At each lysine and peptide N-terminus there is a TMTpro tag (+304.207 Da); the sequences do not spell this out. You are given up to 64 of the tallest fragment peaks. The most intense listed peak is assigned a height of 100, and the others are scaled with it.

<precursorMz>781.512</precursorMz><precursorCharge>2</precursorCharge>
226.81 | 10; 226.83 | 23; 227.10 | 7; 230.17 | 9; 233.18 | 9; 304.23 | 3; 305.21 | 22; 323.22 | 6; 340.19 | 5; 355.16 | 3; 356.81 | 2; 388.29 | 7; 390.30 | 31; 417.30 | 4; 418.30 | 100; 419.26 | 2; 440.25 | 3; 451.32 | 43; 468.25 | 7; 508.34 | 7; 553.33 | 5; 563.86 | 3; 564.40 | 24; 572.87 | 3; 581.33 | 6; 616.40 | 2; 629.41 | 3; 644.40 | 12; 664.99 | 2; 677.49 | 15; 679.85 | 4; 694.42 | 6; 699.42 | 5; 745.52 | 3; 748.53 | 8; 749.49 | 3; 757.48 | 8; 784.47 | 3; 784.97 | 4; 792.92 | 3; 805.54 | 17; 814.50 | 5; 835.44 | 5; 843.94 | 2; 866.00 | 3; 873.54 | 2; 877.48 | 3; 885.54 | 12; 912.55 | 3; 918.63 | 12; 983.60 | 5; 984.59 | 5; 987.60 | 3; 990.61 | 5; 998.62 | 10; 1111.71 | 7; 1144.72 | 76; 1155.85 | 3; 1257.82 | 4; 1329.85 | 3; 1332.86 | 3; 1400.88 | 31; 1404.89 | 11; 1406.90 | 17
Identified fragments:
mz,ion
451.32,y1
564.40,y2
677.49,y3
748.53,y4
805.54,y5
918.63,y6
1144.72,y8
572.87,y8 2+
418.30,b1
644.40,b3
757.48,b4
814.50,b5
885.54,b6
998.62,b7
1111.71,b8
563.86,y8-H2O 2+
390.30,a1
616.40,a3
227.10,internal PE
340.19,internal PEL
468.25,internal PELGA
581.33,internal PELGAL
305.21,intact tag
Proposed peptide: LPELGALLK, secure
Mods: only the fixed ones
Formula: C61[13C]14H130N12[15N]4O18
Monoisotopic mass: 1561.0100 Da
Bond coverage: 7 of 8
Precursor neutral mass: 1561.009 Da
Order not fixed by the main ion series: P2-E3

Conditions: Proteolysis: trypsin. Mass spectrometer used: Orbitrap Fusion Lumos.